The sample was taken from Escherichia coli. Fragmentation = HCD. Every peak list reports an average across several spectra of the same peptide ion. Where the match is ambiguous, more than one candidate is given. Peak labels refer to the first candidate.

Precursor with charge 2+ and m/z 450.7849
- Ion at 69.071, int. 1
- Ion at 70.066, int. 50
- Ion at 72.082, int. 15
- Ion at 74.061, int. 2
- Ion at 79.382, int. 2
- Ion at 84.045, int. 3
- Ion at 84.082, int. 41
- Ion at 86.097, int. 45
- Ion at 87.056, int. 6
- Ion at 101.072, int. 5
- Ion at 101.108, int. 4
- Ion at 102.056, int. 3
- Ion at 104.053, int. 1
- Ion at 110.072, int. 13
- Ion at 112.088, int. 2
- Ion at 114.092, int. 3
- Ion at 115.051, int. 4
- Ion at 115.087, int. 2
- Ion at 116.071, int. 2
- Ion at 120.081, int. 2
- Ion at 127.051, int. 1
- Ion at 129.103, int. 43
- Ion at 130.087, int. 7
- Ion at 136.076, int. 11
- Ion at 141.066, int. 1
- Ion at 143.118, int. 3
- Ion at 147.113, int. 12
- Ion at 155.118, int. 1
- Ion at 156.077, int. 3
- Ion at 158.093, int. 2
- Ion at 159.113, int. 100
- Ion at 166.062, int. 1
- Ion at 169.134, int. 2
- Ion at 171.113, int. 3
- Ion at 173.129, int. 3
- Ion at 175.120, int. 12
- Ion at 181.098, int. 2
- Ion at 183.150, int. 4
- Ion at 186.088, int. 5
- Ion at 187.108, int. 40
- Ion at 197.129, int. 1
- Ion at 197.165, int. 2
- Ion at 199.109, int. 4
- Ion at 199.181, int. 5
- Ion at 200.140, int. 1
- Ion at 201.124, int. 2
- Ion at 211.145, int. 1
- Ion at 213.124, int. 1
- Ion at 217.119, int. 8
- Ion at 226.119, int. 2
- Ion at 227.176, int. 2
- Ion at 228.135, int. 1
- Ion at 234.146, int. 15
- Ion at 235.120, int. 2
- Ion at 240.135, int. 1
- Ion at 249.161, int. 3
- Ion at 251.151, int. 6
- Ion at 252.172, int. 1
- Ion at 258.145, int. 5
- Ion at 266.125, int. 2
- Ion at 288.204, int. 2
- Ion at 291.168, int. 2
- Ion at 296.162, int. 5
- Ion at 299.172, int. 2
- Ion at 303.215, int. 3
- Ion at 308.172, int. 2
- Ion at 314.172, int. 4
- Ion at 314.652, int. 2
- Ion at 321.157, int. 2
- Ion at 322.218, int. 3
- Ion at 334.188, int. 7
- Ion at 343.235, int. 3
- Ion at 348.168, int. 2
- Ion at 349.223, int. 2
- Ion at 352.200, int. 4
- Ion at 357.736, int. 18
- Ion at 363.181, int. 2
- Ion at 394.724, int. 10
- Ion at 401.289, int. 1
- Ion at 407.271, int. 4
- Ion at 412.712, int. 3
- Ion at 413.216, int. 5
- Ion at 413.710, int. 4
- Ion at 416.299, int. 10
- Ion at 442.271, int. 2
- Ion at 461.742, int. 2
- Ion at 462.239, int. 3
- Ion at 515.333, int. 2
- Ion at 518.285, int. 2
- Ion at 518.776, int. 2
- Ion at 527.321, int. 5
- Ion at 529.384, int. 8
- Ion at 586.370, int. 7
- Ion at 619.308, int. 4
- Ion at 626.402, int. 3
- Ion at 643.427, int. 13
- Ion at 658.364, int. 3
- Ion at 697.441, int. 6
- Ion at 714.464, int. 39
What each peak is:
72.08  V immonium
84.08  K-NH3 immonium
86.10  L/I immonium
87.06  N immonium
101.11  K immonium
112.09  R-NH3 immonium
129.10  y1-H2O
130.09  y1-NH3
143.12  internal VA-CO
147.11  y1
158.09  internal AN-CO
159.11  a2
171.11  internal VA
186.09  internal AN
187.11  b2
199.18  internal II-CO
200.14  internal NI-CO
227.18  internal II
228.14  internal NI
240.14  b3-H2O
258.15  b3
299.17  internal ANI
303.22  y2
322.22  y5^2+
349.22  y6-NH3^2+
357.74  y6^2+
407.27  y7^2+
416.30  y3
442.27  precursor-NH3^2+
529.38  y4
626.40  y5-NH3
643.43  y5
697.44  y6-NH3
714.46  y6
Suggested sequence: SVANIIRK (very high)
PTMs: none; Formula: C39H73N13O11; Bonds covered: 7 of 7; Protein: Chromosome partition protein MukB (mukB, P22523); Protein positions: 1239-1246